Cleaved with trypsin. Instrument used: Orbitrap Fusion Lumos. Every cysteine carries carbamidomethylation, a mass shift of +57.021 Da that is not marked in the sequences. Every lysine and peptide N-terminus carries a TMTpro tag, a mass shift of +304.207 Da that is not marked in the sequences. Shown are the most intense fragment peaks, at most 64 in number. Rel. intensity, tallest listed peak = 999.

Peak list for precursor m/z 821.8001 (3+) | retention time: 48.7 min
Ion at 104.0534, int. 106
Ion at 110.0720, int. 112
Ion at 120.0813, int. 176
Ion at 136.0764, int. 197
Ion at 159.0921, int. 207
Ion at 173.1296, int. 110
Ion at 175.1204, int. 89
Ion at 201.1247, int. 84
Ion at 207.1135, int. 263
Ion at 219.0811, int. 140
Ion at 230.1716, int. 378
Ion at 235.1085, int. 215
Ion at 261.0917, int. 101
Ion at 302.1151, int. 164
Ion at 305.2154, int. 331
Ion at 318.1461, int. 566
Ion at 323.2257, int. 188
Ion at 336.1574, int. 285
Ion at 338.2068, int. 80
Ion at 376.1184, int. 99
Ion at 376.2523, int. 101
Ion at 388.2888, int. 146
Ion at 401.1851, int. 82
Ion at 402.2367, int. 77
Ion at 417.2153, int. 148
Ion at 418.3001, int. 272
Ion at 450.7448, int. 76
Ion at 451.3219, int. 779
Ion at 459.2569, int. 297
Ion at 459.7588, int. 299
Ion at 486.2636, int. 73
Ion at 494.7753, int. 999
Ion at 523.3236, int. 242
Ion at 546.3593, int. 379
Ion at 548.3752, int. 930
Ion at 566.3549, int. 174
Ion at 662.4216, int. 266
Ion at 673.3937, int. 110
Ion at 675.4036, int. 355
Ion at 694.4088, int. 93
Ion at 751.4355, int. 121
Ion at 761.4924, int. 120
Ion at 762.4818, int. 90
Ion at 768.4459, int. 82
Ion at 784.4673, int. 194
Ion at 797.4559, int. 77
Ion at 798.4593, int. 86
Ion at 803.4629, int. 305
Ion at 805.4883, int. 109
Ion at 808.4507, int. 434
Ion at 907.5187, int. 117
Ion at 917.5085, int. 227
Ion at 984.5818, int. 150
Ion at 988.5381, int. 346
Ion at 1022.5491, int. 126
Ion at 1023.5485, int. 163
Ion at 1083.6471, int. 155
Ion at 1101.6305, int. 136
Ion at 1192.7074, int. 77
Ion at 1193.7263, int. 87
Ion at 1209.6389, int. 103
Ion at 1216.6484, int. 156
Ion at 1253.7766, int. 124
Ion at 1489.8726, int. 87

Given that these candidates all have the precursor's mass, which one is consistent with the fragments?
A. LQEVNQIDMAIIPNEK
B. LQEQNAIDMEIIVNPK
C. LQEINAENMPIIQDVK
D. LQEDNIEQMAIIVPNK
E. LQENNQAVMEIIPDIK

Selected: B, LQEQNAIDMEIIVNPK.

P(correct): 0.99
Peaks accounted for: 548.3752 is y2; 451.3219 is y1; 546.3593 is b2; 675.4036 is b3; 988.5381 is b6; 305.2154 is tag ion; 803.4629 is b4; 418.3001 is b1; 662.4216 is y3; 917.5085 is b5; 1023.5485 is y15++; 1216.6484 is b8; 1101.6305 is b7; 761.4924 is y4; 104.0534 is immonium M; 376.1184 is internal DME